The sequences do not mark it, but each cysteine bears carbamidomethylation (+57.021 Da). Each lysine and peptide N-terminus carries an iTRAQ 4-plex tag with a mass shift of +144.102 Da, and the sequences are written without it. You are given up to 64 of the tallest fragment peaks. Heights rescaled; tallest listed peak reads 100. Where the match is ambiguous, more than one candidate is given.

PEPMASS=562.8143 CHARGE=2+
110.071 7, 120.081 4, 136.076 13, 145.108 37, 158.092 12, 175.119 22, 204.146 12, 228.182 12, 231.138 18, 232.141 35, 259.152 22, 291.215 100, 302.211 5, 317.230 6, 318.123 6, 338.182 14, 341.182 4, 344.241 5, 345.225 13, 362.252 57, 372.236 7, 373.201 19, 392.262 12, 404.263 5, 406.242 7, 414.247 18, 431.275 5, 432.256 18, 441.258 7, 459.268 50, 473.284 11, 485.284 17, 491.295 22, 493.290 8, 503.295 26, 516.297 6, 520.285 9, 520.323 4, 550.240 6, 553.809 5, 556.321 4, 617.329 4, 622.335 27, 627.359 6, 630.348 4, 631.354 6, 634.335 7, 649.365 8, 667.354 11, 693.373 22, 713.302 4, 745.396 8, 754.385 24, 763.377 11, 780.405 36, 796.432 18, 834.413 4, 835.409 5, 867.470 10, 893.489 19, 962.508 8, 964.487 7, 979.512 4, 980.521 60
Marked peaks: y1 at 291.215, y2 at 362.252, y3 at 491.295, y4 at 622.335, y5 at 693.373, y6 at 780.405, y7 at 893.489, b1 at 232.141, b2 at 345.225, b3 at 432.256, b4 at 503.295, b5 at 634.335, b6 at 763.377, b7 at 834.413, y2-H2O at 344.241, y3-H2O at 473.284, y5-H2O++ at 338.182, b3-H2O at 414.247, b4-H2O at 485.284, a1 at 204.146, a2 at 317.230, a3 at 404.263, p-H2O++ at 553.809, intact tag at 145.108
Ranking:
1) SLSAMEAK (high, 99%)
Elemental formula: C42[13C]6H85N11[15N]2O15S; Calculated mass: 1123.6151 Da; Precursor mass error: -0.9 ppm; Matched intensity: 54%; Bond coverage: 7 of 7; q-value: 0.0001; Protein match: Alanine--tRNA ligase, cytoplasmic (Aars1, Q8BGQ7); Position in protein: 773-780; Measured neutral mass: 1123.614 Da

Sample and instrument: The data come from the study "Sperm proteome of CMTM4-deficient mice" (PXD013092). Source species: Mus musculus. Sample conditions: material: sperm; itraq mix: Cmtm4 knockout and wild type. Digestion of the proteins employed trypsin. Run on Q Exactive.